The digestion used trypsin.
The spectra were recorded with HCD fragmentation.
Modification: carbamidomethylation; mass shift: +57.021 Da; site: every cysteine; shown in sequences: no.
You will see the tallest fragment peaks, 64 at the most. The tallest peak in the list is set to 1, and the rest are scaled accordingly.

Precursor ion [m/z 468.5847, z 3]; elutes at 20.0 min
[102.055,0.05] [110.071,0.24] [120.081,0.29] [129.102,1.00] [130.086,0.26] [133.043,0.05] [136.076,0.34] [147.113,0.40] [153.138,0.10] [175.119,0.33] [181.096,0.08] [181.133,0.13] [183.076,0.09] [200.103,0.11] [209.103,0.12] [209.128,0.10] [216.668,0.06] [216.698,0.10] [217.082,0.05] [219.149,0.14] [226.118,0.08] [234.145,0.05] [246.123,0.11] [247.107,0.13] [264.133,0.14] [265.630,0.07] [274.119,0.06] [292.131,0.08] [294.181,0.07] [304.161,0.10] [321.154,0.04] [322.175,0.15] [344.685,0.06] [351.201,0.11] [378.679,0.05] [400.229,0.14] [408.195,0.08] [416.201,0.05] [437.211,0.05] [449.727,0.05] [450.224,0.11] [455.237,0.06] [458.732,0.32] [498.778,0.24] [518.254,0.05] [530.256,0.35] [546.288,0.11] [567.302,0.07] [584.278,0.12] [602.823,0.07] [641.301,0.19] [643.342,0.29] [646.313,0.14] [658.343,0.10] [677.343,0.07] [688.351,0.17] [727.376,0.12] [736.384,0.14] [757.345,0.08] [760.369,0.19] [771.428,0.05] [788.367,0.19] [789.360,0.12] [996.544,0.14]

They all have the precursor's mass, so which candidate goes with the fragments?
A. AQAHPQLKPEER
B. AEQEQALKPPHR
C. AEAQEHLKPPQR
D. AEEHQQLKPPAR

A
The number of matched b and y ions is 12 for A, 2 for B, 2 for C and 1 for D.

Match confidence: near certain
Peak annotations: 175.119 is y1, 304.161 is y2, 530.256 is y4, 265.630 is y4^2, 658.343 is y5, 771.428 is y6, 996.544 is y8, 498.778 is y8^2, 567.302 is y9^2, 602.823 is y10^2, 200.103 is b2, 408.195 is b4, 183.076 is b2-NH3, 102.055 is immonium E, 110.071 is immonium H